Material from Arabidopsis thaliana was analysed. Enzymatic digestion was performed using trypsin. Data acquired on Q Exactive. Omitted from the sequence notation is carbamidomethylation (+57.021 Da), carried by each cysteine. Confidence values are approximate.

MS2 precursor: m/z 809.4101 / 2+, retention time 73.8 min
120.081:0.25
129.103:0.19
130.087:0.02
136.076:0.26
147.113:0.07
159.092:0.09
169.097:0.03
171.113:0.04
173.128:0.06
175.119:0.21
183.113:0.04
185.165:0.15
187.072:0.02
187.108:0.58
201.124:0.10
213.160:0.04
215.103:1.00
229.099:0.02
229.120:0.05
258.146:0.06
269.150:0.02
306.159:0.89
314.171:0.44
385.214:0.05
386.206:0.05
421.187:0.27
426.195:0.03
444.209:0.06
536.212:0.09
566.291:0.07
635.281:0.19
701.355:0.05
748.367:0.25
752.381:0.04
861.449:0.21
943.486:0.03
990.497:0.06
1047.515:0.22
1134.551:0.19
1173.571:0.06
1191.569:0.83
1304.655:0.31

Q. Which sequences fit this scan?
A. DVVLGSGEIIVDDMR [0.99]

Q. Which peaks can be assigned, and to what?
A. b2 (215.103) | y2 (306.159) | y11 (1191.569) | a2 (187.108) | b3 (314.171) | y12 (1304.655) | y3 (421.187) | y6 (748.367) | y9 (1047.515) | y7 (861.449) | y1 (175.119) | y5 (635.281) | y10 (1134.551) | internal VL-CO (185.165) | y4 (536.212) | internal LGS (258.146) | y8 (990.497) | internal VL (213.160) | internal LG (171.113) | internal GE (187.072)

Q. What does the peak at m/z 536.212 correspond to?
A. The peak at m/z 536.212 is y4: the last 4 residues (DDMR), charge 1+.

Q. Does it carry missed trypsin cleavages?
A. No site was missed.

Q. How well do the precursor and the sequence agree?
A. Computed m/z 809.4113, giving -1.4 ppm error.

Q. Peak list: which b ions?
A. b2 and b3.